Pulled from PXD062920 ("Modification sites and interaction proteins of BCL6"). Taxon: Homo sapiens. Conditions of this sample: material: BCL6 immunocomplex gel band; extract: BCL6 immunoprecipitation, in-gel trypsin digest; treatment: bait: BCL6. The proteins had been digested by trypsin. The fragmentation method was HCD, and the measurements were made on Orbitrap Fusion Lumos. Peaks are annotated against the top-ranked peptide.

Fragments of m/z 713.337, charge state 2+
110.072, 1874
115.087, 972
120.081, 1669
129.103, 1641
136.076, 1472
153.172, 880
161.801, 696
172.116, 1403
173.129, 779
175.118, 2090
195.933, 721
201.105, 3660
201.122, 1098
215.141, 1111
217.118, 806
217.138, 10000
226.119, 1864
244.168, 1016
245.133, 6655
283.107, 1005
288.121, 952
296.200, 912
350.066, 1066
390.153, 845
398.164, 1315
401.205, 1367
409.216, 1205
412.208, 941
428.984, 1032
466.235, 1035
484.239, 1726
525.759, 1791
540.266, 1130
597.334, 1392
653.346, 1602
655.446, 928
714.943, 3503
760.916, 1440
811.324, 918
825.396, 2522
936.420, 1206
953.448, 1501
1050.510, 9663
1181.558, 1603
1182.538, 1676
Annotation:
175.118,y1 +R
409.216,y3 +AY
540.266,y4 +M
653.346,y5 +I
825.396,y6 +D[+57.0215]
953.448,y7 +Q
1050.510,y8 +P
525.759,y8(2+)
1181.558,y9 +M
245.133,b2 +ML
936.420,y7-17
217.138,a2
226.119,int(PQ)
136.076,immonium Y
Matches:
#1 MLMPQD[+57.0215]IMAYR, 0.90
Formula: C61H100N16O17S3
Cleavages seen: 8 of 10
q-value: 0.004
Source protein: B-cell lymphoma 6 protein (BCL6, P41182)
Organism: Homo sapiens
Measured neutral mass: 1424.659 Da